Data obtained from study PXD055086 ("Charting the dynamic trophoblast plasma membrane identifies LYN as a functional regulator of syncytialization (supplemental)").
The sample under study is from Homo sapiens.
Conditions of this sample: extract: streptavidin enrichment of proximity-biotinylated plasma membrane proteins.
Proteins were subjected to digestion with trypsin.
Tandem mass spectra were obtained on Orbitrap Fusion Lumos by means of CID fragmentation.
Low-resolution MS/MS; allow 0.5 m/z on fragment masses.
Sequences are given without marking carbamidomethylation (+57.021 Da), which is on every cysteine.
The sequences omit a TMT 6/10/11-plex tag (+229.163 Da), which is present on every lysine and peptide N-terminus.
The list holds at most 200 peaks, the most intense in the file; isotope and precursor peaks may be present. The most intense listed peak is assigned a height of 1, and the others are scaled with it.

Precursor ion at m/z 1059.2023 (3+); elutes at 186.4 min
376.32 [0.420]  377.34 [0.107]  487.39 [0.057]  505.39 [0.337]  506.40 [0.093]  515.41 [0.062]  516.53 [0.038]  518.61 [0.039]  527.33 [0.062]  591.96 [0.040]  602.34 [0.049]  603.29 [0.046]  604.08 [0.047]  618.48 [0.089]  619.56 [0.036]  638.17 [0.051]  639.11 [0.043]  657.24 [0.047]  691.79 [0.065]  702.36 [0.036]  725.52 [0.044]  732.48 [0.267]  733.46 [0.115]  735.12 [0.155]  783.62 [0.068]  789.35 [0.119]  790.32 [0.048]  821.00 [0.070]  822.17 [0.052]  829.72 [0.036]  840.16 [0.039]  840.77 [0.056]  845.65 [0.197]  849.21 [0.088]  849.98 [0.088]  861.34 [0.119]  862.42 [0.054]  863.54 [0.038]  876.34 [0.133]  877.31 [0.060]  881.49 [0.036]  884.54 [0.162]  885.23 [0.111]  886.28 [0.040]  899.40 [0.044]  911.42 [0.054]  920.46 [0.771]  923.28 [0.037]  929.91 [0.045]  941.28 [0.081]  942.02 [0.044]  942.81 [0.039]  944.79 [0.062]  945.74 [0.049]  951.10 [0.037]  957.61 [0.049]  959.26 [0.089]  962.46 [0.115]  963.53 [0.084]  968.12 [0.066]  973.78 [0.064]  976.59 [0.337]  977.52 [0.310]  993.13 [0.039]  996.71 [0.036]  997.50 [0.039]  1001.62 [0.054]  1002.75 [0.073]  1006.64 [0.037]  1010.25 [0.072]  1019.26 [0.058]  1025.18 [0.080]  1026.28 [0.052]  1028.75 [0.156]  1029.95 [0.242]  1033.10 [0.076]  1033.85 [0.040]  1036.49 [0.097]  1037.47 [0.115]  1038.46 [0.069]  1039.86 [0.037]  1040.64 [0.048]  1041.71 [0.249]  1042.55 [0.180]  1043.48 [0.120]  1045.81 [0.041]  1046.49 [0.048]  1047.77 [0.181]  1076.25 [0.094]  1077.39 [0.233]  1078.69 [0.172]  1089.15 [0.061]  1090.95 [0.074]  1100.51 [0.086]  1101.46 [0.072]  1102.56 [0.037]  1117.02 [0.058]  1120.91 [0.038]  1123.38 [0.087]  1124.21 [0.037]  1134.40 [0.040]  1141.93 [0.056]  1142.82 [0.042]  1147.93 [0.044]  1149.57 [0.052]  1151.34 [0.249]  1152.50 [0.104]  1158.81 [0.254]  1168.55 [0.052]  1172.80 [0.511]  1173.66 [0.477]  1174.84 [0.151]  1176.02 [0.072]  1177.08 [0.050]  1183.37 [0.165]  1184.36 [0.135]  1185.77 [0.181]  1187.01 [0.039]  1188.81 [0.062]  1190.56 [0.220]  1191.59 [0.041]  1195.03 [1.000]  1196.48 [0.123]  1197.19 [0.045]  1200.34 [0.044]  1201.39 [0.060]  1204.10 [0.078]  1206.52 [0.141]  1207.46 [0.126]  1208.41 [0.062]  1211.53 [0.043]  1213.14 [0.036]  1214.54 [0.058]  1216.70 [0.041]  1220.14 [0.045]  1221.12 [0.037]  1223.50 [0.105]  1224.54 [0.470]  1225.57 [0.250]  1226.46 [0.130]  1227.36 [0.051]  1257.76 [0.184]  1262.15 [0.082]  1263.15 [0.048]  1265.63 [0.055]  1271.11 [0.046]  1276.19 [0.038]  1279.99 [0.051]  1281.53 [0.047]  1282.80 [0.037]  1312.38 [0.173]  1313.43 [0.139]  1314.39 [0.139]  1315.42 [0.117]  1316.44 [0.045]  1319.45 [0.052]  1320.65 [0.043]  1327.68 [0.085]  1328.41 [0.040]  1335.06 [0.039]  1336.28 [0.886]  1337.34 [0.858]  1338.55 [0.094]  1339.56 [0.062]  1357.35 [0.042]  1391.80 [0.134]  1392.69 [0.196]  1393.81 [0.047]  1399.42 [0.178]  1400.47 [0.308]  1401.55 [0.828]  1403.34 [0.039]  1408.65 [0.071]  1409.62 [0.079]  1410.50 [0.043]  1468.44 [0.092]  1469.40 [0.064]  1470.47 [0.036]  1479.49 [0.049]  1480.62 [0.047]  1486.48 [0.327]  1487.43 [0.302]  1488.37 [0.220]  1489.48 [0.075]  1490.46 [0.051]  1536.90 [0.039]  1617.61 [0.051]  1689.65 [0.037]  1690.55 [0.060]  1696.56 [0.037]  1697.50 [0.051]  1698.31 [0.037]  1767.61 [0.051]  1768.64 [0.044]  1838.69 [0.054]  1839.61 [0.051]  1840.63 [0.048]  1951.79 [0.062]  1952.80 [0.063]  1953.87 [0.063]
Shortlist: {"SSSFSDTLEESSPIAAIFDTENLEK": "99%"}
Modified residues: only the fixed ones; Calculated monoisotopic mass: 3174.5862 Da; Precursor mass error: -0.3 ppm; Intensity explained: 31%; Bonds covered: 17 of 24; Species: Homo sapiens; Measured neutral mass: 3174.585 Da; Stretches of unproven order: S1-F4, S5-T7, L8-E9, P13-I14
Fragment matches: 376.32 is y1, 377.34 is y1 M+1, 505.39 is y2, 506.40 is y2 M+1, 618.48 is y3, 619.56 is y3 M+1, 638.17 is b4, 732.48 is y4, 733.46 is y4 M+1, 845.65 is y13^2+, 849.21 is b14^2+, 861.34 is y5, 862.42 is y5 M+1, 884.54 is b15^2+, 941.28 is b7, 962.46 is y6, 963.53 is y6 M+1, 976.59 is b17^2+, 1036.49 is b8-H2O, 1077.39 is y7, 1183.37 is b9, 1184.36 is b9 M+1, 1206.52 is y8-H2O, 1207.46 is y8-H2O M+1, 1224.54 is y8, 1225.57 is y8 M+1, 1312.38 is b10, 1313.43 is b10 M+1, 1336.28 is b23^2+, 1399.42 is b11, 1400.47 is b24^2+, 1408.65 is y10, 1409.62 is y10 M+1, 1486.48 is b12, 1487.43 is b12 M+1, 1838.69 is b16, 1839.61 is b16 M+1, 1951.79 is b17, 1952.80 is b17 M+1